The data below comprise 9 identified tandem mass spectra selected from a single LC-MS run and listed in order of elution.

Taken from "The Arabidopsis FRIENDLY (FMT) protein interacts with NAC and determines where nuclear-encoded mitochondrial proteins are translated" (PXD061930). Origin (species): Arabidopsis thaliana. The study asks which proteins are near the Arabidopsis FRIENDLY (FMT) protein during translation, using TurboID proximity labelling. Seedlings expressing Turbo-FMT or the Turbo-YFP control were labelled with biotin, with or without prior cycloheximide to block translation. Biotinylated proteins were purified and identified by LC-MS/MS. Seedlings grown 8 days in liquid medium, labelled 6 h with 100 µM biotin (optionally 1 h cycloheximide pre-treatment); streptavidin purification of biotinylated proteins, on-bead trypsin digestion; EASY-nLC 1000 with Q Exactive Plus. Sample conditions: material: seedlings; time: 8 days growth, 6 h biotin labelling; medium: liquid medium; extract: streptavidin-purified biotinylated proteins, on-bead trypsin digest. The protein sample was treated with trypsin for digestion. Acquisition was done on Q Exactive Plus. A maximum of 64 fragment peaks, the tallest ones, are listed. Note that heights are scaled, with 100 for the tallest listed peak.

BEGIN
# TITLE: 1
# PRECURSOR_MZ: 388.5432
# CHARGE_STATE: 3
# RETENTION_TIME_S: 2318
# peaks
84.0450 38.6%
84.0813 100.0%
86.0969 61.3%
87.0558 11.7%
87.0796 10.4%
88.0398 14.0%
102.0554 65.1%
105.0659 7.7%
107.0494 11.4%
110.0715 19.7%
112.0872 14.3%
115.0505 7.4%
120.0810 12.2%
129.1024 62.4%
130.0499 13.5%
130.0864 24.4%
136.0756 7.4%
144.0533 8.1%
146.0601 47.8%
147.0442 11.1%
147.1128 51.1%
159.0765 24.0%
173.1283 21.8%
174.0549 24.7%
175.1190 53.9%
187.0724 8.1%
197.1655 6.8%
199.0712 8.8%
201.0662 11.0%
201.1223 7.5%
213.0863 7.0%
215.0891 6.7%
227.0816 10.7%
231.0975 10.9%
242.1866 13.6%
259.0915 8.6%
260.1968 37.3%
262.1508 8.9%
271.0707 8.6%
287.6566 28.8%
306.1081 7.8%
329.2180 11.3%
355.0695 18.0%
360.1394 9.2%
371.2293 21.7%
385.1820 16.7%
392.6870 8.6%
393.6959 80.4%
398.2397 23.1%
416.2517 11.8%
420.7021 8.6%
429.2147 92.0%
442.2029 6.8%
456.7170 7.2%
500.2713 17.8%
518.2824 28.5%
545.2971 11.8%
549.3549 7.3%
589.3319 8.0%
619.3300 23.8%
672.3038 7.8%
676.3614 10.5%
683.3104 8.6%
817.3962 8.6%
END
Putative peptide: KSISETEELK, 99%
Modified residues: none
Theoretical neutral mass: 1162.6081 Da
Neutral mass: 1162.608 Da
Marked peaks:
imm. E-H2O	84.0450
imm. K-NH3	84.0813
imm. L/I	86.0969
imm. E	102.0554
y1-H2O	129.1024
y1-NH3	130.0864
y1	147.1128
y2-H2O	242.1866
y2	260.1968
b3	329.2180
int(ETE)	360.1394
y3-H2O	371.2293
b4-H2O	398.2397
b4	416.2517
y4-H2O	500.2713
y4	518.2824
b5	545.2971
y5	619.3300
y7-H2O	817.3962

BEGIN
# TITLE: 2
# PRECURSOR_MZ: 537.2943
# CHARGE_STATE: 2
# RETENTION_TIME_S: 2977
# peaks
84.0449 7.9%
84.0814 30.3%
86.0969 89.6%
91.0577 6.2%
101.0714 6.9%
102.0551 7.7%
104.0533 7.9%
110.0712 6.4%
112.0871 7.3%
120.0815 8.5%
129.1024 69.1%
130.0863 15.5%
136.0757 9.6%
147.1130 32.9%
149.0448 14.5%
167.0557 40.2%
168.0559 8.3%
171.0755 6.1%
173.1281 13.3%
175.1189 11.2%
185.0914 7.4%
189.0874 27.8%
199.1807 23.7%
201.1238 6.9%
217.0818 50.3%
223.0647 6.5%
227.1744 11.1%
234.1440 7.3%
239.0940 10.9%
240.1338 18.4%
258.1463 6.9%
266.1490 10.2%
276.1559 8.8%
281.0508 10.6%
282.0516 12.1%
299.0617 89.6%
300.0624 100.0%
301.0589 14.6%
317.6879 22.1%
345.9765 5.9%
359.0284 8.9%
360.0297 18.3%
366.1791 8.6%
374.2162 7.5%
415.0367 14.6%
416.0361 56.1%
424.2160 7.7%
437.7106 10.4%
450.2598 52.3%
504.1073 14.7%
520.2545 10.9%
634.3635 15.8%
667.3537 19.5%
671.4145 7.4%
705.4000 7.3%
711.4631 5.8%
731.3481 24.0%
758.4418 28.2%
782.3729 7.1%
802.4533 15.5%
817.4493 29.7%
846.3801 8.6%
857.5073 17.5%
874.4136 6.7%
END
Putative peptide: SEVSGPTVAVK, 90%
Modified residues: none
Theoretical neutral mass: 1072.5764 Da
Neutral mass: 1072.574 Da
Marked peaks:
imm. E-H2O	84.0449
imm. K-NH3	84.0814
imm. E	102.0551
y1-H2O	129.1024
y1-NH3	130.0863
y1	147.1130
a2	189.0874
b2	217.0818
y7	671.4145
y8	758.4418
y9	857.5073

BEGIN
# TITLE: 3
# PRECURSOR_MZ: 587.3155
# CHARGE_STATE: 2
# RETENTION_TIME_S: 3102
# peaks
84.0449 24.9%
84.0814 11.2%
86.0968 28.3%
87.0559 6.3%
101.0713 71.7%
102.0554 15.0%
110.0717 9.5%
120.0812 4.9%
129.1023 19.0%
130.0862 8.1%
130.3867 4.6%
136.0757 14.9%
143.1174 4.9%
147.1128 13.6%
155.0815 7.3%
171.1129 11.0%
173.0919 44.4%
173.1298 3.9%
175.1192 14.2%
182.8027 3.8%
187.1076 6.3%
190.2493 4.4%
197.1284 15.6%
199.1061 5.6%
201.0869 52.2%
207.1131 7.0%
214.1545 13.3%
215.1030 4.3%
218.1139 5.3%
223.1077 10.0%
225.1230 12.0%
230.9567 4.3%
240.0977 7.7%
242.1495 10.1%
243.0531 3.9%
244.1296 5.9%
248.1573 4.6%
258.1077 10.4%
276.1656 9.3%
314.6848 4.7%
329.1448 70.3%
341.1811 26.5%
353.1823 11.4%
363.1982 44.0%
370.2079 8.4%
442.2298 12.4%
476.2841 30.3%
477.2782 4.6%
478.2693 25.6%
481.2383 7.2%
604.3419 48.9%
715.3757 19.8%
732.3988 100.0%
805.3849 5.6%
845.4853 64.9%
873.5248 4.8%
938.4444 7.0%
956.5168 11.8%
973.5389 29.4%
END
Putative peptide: AEQIQQLSTR, 99%
Modified residues: none
Theoretical neutral mass: 1172.6149 Da
Neutral mass: 1172.616 Da
Marked peaks:
imm. E-H2O	84.0449
imm. L/I	86.0968
imm. Q	101.0713
imm. E	102.0554
a2	173.0919
y1	175.1192
b2	201.0869
int(QI-CO)	214.1545
int(EQ-H2O)	240.0977
int(QI)	242.1495
int(EQ)	258.1077
y2	276.1656
b3	329.1448
y3	363.1982
int(QIQ)	370.2079
b4	442.2298
y4	476.2841
y8-H2O++	478.2693
y5	604.3419
y6-NH3	715.3757
y6	732.3988
y7	845.4853
y8-NH3	956.5168
y8	973.5389

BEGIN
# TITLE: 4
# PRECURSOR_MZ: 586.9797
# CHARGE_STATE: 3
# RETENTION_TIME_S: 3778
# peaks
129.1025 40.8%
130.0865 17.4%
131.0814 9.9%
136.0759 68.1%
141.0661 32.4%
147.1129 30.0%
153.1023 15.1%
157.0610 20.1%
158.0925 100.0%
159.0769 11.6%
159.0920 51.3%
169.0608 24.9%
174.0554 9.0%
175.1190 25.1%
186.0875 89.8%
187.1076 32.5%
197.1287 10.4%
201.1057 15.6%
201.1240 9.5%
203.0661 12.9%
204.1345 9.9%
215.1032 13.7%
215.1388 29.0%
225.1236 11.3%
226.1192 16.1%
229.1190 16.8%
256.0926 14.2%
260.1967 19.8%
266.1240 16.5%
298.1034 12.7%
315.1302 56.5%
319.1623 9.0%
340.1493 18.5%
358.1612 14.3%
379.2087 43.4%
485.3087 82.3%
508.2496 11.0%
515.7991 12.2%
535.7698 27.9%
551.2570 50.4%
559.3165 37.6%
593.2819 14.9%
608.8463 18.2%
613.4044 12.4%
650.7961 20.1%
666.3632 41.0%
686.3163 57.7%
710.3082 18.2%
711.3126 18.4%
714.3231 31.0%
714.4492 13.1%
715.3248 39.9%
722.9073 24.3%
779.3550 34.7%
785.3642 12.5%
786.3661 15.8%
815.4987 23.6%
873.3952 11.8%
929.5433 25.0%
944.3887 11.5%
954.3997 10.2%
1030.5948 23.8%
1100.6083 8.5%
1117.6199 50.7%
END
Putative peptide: NAEIDVSTNTTKPQLK, 99%
Modified residues: none
Theoretical neutral mass: 1757.9159 Da
Neutral mass: 1757.917 Da
Marked peaks:
y1-H2O	129.1025
y1-NH3	130.0865
y1	147.1129
a2	158.0925
b2-NH3	169.0608
b2	186.0875
int(VS)	187.1076
int(ID-CO)	201.1240
int(DV)	215.1032
int(PQ)	226.1192
int(ID)	229.1190
y2	260.1967
b3-NH3	298.1034
b3	315.1302
int(EID-H2O)	340.1493
int(EID)	358.1612
y4	485.3087
y9++	515.7991
y10++	559.3165
y11++	608.8463
y5	613.4044
y12++	666.3632
y6	714.4492
y13++	722.9073
y7	815.4987
y8	929.5433
y9	1030.5948
y10	1117.6199
Likely interfering peptide: HQIESDSSSAYGDGFR/3 at m/z 585.92, with y1 175.1190, b2 266.1240, b3 379.2087, b4 508.2496, y5 551.2570, b6 710.3082, y6 714.3231, y7 785.3642

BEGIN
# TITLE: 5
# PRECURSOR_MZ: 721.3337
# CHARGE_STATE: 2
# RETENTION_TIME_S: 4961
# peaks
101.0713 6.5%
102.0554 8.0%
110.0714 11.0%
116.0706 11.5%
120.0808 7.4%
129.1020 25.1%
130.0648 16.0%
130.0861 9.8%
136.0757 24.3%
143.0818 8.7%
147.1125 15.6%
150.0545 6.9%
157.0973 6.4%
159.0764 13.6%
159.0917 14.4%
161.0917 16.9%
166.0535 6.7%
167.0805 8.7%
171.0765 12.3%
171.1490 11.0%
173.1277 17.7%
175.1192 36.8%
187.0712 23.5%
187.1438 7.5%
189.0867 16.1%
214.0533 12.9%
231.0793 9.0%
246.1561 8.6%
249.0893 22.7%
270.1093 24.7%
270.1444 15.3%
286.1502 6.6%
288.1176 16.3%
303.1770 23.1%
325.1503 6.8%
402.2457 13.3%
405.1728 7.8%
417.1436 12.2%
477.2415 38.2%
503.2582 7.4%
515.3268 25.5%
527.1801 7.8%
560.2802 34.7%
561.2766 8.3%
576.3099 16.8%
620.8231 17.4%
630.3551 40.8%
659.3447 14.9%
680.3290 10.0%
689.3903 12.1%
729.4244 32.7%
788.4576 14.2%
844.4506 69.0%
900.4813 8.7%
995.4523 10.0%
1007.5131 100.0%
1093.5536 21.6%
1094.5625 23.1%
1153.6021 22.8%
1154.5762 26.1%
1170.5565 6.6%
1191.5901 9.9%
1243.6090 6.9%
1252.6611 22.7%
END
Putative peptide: GETM[Oxidation]YDVDLVQR, 99%
Modified residues: oxidation on M4
Theoretical neutral mass: 1440.6555 Da
Neutral mass: 1440.653 Da
Marked peaks:
imm. Q	101.0713
imm. E	102.0554
imm. Y	136.0757
a2	159.0764
y1	175.1192
b2	187.0712
int(TM[Oxidation]-H2O)	231.0793
int(TM[Oxidation])	249.0893
b3-H2O	270.1093
y2-NH3	286.1502
b3	288.1176
y2	303.1770
y3	402.2457
b4-H2O	417.1436
y4	515.3268
int(TM[Oxidation]YD)	527.1801
y5	630.3551
y6	729.4244
y7	844.4506
y8	1007.5131
y10-CH4SO	1191.5901

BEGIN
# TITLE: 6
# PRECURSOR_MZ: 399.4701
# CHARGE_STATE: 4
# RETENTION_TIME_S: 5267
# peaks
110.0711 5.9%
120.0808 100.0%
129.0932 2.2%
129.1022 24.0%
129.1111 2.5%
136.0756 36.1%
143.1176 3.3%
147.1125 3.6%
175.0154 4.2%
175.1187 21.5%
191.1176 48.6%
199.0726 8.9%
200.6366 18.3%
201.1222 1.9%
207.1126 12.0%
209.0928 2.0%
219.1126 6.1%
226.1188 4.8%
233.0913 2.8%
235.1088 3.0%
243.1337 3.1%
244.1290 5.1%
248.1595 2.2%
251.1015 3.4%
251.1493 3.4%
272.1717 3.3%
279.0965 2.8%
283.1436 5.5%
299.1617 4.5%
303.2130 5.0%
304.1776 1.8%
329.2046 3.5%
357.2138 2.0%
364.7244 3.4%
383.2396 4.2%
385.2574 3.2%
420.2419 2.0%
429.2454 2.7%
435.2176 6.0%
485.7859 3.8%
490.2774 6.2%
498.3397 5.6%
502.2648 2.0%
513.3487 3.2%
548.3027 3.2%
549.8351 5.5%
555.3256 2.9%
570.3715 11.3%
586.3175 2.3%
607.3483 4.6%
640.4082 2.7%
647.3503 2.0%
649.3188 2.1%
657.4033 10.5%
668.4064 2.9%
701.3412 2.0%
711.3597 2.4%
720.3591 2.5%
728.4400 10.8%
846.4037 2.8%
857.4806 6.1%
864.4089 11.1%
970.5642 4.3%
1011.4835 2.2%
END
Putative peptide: AFYDKLEASGIPKR, 99%
Modified residues: none
Theoretical neutral mass: 1593.8515 Da
Protein: Flavin-containing monooxygenase FMO GS-OX-like 2 (At1g12200, Q9FWW9)
Neutral mass: 1593.851 Da
Marked peaks:
imm. F	120.0808
imm. Y	136.0756
y1	175.1187
a2	191.1176
y3++	200.6366
b2	219.1126
int(LE)	243.1337
int(DK)	244.1290
int(YD-CO)	251.1015
int(YD)	279.0965
y2	303.2130
y11++++	304.1776
y6++	329.2046
int(DKL)	357.2138
y7++	364.7244
y3-NH3	383.2396
y8-H2O++	420.2419
y8++	429.2454
y9++	485.7859
y4	513.3487
y10++	549.8351
y5	570.3715
y11++	607.3483
y6	657.4033
y7	728.4400
y8	857.4806
y9	970.5642

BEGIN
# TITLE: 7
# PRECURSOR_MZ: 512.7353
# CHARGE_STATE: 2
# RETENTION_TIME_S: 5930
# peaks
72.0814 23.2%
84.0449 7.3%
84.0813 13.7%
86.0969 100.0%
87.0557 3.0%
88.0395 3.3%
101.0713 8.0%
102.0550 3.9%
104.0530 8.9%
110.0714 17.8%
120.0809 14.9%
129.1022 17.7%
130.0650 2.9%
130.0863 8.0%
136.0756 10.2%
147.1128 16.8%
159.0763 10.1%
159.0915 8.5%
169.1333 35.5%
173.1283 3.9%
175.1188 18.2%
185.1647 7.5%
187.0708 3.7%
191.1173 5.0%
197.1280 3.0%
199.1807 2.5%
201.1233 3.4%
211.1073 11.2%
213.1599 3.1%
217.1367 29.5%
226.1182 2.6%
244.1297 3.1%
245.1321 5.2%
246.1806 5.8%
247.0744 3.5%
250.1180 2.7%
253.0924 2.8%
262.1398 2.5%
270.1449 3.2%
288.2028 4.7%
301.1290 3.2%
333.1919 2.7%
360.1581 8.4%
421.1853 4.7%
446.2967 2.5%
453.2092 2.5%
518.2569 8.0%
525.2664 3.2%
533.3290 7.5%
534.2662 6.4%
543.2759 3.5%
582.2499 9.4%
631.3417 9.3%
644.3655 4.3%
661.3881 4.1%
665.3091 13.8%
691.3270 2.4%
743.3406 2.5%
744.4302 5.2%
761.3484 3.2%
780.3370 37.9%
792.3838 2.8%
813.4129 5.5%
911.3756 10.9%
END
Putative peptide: LMDMLMDR, 99%
Modified residues: none
Theoretical neutral mass: 1023.4551 Da
Neutral mass: 1023.456 Da
Marked peaks:
imm. L/I	86.0969
imm. D	88.0395
imm. M	104.0530
y1	175.1188
a2	217.1367
b2	245.1321
int(MD)	247.0744
b3	360.1581
y3	421.1853
y4	534.2662
y5	665.3091
y6	780.3370
y7	911.3756

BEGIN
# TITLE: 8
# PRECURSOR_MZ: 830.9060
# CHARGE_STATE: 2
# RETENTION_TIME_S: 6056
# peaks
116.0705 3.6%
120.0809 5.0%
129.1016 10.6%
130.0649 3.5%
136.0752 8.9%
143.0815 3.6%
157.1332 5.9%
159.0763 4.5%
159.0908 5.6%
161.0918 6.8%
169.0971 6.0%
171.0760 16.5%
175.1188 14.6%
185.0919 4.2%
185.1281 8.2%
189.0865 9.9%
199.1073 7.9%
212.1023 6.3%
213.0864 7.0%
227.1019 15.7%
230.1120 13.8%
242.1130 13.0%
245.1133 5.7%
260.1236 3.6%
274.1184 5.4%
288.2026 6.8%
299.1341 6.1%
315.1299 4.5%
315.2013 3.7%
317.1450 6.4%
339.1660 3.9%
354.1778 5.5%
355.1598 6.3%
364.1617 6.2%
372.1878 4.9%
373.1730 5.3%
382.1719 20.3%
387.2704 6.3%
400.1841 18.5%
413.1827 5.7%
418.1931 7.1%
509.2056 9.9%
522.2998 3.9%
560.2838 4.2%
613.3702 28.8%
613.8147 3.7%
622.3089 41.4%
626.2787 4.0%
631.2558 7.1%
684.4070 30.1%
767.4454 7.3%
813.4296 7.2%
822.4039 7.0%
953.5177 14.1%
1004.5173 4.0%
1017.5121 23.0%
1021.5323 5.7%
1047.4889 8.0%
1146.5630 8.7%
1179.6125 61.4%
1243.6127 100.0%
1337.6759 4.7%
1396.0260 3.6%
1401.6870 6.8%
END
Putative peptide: STAGTPEWM[Oxidation]APEVLR, 99%
Modified residues: oxidation on M9
Theoretical neutral mass: 1659.7927 Da
Neutral mass: 1659.797 Da
Marked peaks:
int(GT)	159.0763
imm. W	159.0908
a2	161.0918
int(AP)	169.0971
b2-H2O	171.0760
y1	175.1188
b2	189.0865
int(TP)	199.1073
int(TAG-H2O)	212.1023
int(PE)	227.1019
int(TAG)	230.1120
b3-H2O	242.1130
b3	260.1236
y2	288.2026
b4-H2O	299.1341
b4	317.1450
y3	387.2704
b5-H2O	400.1841
int(PEW)	413.1827
b5	418.1931
y5	613.3702
y10++	622.3089
b7-H2O	626.2787
int(PEWM[Oxidation]A)	631.2558
y6	684.4070
y7-CH4SO	767.4454
y7-H2O	813.4296
y8-CH4SO	953.5177
y8	1017.5121
y9	1146.5630
y10-CH4SO	1179.6125
y10	1243.6127
y12-CH4SO	1337.6759
y12	1401.6870

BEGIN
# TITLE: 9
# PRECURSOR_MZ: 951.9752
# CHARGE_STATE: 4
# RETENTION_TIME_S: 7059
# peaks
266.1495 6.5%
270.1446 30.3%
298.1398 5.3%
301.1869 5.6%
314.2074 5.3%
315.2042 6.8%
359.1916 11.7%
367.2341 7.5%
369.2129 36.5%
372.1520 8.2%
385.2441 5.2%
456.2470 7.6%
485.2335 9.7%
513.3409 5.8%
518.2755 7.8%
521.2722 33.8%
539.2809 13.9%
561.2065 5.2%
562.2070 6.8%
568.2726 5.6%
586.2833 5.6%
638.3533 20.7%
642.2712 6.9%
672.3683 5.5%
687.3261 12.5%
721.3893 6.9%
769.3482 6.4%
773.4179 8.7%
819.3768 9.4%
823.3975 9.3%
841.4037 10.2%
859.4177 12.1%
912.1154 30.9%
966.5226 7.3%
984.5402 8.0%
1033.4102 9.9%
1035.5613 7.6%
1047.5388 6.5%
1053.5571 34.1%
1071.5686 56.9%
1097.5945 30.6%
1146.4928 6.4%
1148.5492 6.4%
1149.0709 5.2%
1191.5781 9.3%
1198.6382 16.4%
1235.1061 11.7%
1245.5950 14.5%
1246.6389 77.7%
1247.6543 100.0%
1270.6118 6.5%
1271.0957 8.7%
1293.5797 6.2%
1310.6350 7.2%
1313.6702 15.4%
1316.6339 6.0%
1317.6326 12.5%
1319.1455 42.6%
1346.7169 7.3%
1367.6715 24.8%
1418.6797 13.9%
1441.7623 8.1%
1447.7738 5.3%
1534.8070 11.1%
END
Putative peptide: IVTAKPAESSSPPASSSDFEDLFKDTPNLTTQQAPK, 90%
Modified residues: none
Theoretical neutral mass: 3803.8741 Da
Neutral mass: 3803.872 Da
Marked peaks:
int(PPA)	266.1495
int(PAE)	298.1398
int(TAK)	301.1869
b3	314.2074
y3	315.2042
b4-H2O	367.2341
b4	385.2441
b5	513.3409
y6	672.3683
y13++	721.3893
y7	773.4179
y25+++	912.1154
b10-H2O	966.5226
b10	984.5402
b11-H2O	1053.5571
b11	1071.5686
y10	1097.5945
y21++	1191.5781
y11	1198.6382
y22++	1235.1061
b13-H2O	1247.6543
y23++	1270.6118
y24-NH3++	1310.6350
y12	1313.6702
y24++	1319.1455
y25++	1367.6715
y13	1441.7623